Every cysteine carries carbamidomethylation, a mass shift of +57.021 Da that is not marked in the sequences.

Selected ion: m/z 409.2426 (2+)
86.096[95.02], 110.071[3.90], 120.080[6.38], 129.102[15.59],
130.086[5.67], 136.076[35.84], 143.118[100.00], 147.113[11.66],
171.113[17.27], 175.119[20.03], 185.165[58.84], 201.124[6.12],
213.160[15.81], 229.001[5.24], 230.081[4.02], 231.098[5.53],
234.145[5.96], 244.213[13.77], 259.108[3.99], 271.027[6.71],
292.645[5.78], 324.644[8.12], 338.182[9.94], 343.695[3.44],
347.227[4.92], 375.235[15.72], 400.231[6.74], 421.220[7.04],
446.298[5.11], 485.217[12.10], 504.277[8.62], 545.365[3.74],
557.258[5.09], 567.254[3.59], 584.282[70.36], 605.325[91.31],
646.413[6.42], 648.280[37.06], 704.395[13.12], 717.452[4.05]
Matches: {"LVTELSR": 0.98}
PTMs: none
Calculated mass: 816.4705 Da
Precursor error: +0.2 ppm
Explained intensity: 44%
Protein: CYRIA/CYRIB Rac1 binding domain-containing protein (EHI_095810, C4M3D8)
Taxon: Entamoeba histolytica
Observed mass: 816.471 Da
Ions assigned:
y1 175.119
y3 375.235
y4 504.277
y5 605.325
y6 704.395
b2 213.160
y6-H2O++ 343.695
a2 185.165
int(VT) 201.124
int(TE) 231.098
immonium L/I 86.096

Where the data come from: The sample was prepared from Entamoeba histolytica HM-1:IMSS. The sample: strain: HM-1:IMSS; material: trophozoites; genotype: empty vector (pEhEx-HA mock); treatment: DSP crosslinking; medium: BIS medium; extract: anti-HA co-immunoprecipitation eluate. Proteins were cut into peptides with trypsin. Note that the instrument was Orbitrap Fusion Lumos.